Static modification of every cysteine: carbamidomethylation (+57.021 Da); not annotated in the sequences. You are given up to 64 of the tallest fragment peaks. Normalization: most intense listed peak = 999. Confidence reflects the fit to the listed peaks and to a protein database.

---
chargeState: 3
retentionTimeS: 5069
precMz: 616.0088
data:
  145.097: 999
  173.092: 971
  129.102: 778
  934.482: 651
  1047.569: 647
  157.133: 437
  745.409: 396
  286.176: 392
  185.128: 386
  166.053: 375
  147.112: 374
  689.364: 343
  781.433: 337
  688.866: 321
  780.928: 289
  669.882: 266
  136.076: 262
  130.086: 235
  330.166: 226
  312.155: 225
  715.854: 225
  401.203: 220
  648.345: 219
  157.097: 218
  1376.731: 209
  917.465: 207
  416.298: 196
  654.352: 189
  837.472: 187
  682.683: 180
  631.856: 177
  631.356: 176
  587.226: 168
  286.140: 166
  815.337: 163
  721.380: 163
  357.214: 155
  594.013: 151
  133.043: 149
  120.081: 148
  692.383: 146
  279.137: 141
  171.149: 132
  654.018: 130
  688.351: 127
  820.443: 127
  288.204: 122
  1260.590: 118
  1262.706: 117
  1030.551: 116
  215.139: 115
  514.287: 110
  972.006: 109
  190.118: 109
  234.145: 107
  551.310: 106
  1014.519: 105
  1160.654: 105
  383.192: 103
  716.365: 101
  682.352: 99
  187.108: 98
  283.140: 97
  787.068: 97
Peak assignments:
  147.112 y1
  692.383 y5
  820.443 y6
  934.482 y7
  1047.569 y8
  1160.654 y9
  631.356 y10^2
  1376.731 y11
  688.866 y11^2
  745.409 y12^2
  780.928 y13^2
  837.472 y14^2
  173.092 b2
  286.176 b3
  357.214 b4
  129.102 y1-18
  130.086 y1-17
  917.465 y7-17
  1030.551 y8-17
  145.097 a2
  157.133 internal AL-28
  185.128 internal AL
  215.139 internal TI
  312.155 internal IDT-18
  330.166 internal IDT
  401.203 internal AIDT
  120.081 immonium F
  631.856 y10^2+i
  689.364 y11^2+i
  781.433 y13^2+i
Call: TALAIDTIINQQRFNK
Assignment confidence: confident
Other contenders: none
Molecular formula: C81H136N24O25
Theoretical neutral mass: 1845.0108 Da
Intensity explained: 66%
Backbone bonds with an ion: 11 of 15
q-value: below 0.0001
Species: Trichoplusia ni
Neutral mass: 1845.005 Da

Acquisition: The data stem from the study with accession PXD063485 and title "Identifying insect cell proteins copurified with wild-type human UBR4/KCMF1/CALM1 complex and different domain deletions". This sample is of Trichoplusia ni origin. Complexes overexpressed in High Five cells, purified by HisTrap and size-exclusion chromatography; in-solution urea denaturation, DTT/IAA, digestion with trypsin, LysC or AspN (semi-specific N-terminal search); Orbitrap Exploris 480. The sample: strain: High Five cells; material: purified recombinant human UBR4/KCMF1/CALM1 complex with copurified insect proteins; extract: HisTrap affinity and size-exclusion purification. Enzyme used for proteolysis: trypsin. Spectra were recorded on Orbitrap Exploris 480 using HCD fragmentation.